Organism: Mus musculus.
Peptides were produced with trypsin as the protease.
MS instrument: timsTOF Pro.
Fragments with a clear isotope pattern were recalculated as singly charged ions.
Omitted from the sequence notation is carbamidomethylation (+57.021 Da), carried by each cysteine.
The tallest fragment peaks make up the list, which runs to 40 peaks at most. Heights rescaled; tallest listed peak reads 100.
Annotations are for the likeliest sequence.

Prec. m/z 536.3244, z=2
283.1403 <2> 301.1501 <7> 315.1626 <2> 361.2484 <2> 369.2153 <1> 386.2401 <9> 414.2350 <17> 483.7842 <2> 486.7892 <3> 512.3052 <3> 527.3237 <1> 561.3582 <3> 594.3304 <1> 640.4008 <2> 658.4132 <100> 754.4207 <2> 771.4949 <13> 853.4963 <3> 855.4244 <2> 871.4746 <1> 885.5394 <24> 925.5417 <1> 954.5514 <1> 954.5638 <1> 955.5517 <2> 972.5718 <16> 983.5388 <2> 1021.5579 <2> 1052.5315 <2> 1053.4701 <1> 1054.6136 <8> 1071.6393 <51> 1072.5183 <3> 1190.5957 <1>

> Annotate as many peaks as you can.
| m/z | ion |
|---|---|
| 361.2484 | y2 +K(hib)K |
| 561.3582 | y4 +TV |
| 658.4132 | y5 +P |
| 771.4949 | y6 +L |
| 885.5394 | y7 +N |
| 972.5718 | y8 +S |
| 486.7892 | y8(2+) |
| 301.1501 | b3 +VSN |
| 414.2350 | b4 +L |
| 925.5417 | b8 |
| 640.4008 | y5-18 |
| 954.5638 | y8-18 |
| 955.5517 | y8-17 |
| 283.1403 | b3-18 |
| 386.2401 | a4 |
| 527.3237 | precursor-18(2+) |
| 1071.6393 | precursor |
| 512.3052 | int PTVK(hib) |

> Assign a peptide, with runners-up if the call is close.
{"VSNLPTVK(hib)K": "90%"}

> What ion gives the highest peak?
The identity of the m/z 658.4132 peak is y5: the last 5 residues (PTVKK), charge 1+.

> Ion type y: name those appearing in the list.
y2, y4, y5, y6, y7 and y8.

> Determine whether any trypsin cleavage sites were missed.
Zero missed sites.